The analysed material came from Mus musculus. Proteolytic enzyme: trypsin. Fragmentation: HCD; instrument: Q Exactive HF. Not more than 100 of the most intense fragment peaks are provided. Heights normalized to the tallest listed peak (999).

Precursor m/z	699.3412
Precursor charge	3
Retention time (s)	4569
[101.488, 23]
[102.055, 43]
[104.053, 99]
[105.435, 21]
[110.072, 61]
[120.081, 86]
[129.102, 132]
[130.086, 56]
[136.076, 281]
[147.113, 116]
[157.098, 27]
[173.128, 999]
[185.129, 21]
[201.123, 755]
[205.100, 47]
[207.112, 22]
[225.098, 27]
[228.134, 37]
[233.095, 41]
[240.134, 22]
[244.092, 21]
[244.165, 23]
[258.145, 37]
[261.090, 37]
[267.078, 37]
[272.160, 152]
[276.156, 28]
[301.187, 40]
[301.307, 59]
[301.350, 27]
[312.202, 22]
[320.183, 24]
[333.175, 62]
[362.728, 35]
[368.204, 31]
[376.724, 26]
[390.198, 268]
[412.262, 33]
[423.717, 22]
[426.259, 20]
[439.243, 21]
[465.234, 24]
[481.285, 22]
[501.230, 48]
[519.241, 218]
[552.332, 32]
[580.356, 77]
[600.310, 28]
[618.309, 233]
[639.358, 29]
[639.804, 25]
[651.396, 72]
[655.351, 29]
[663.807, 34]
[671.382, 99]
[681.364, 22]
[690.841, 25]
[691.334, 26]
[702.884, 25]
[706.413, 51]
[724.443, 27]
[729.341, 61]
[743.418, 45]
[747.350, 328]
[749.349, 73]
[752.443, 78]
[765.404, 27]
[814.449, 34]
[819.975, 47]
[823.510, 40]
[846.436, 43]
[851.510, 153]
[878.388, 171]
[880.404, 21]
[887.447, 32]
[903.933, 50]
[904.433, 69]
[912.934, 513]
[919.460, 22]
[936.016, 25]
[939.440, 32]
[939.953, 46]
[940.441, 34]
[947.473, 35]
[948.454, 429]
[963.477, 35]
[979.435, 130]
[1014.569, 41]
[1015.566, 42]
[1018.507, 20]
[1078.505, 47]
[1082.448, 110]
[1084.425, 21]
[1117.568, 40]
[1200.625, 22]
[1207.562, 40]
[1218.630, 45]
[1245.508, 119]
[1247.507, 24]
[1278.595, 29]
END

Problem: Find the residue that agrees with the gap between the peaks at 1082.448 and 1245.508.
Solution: gap=163.060; residue=tyrosine (Y); residue mass=163.063

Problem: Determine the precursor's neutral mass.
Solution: 2095.002 Da, which is the difference m/z − 1.00728 multiplied by 3.

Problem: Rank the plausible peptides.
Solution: SLAPNRIVYCTMEVEGGEK
Confidence: 99%
Alternative assignments: nothing close

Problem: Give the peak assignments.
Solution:
mz,ion
147.113,y1
276.156,y2
333.175,y3
390.198,y4
519.241,y5
618.309,y6
747.350,y7
878.388,y8
979.435,y9
1082.448,y10
1245.508,y11
729.341,y13^2
912.934,y16^2
948.454,y17^2
201.123,b2
272.160,b3
639.358,b6
320.183,b6^2
752.443,b7
376.724,b7^2
851.510,b8
426.259,b8^2
1014.569,b9
1218.630,b11
129.102,y1-H2O
130.086,y1-NH3
258.145,y2-H2O
501.230,y5-H2O
903.933,y16-H2O^2
939.440,y17-H2O^2
1200.625,b11-H2O
173.128,a2
244.165,a3
724.443,a7
823.510,a8
185.129,int LA
205.100,int TM-CO
233.095,int TM
244.092,int EGG
261.090,int ME
267.078,int YC
368.204,int PNR
439.243,int APNR
481.285,int PNRI
580.356,int PNRIV
743.418,int PNRIVY
102.055,Imm-E
104.053,Imm-M
136.076,Imm-Y
904.433,y16-H2O^2 isotope
1015.566,b9 isotope

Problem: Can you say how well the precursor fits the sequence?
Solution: Calculated m/z 699.3432 implies an error of -2.9 ppm.